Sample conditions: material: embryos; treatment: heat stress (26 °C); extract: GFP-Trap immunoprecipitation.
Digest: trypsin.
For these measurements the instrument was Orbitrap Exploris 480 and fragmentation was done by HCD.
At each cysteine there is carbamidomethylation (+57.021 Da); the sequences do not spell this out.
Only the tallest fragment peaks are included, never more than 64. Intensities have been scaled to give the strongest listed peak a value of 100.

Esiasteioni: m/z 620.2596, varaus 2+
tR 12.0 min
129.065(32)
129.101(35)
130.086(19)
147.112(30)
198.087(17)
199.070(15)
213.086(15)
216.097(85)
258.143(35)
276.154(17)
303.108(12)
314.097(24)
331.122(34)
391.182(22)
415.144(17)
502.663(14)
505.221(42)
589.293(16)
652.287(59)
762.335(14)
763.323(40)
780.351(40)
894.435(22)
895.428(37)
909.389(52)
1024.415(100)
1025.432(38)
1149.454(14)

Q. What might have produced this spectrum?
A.
1) TNDEQFNDEK (confident, 99%)

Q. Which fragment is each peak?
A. 147.112 y1+; 276.154 y2+; 391.182 y3+; 505.221 y4+; 652.287 y5+; 780.351 y6+; 909.389 y7+; 1024.415 y8+; 216.097 b2+; 331.122 b3+; 129.101 y1-H2O+; 130.086 y1-NH3+; 258.143 y2-H2O+; 762.335 y6-H2O+; 763.323 y6-NH3+; 198.087 b2-H2O+; 199.070 b2-NH3+; 314.097 b3-NH3+

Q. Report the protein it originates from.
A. MO25-like protein 2 (mop-25.2, O18211), residues 317 to 326.

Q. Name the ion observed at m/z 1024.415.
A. Identity of m/z 1024.415: y8+ - the last 8 residues (DEQFNDEK), charge 1+.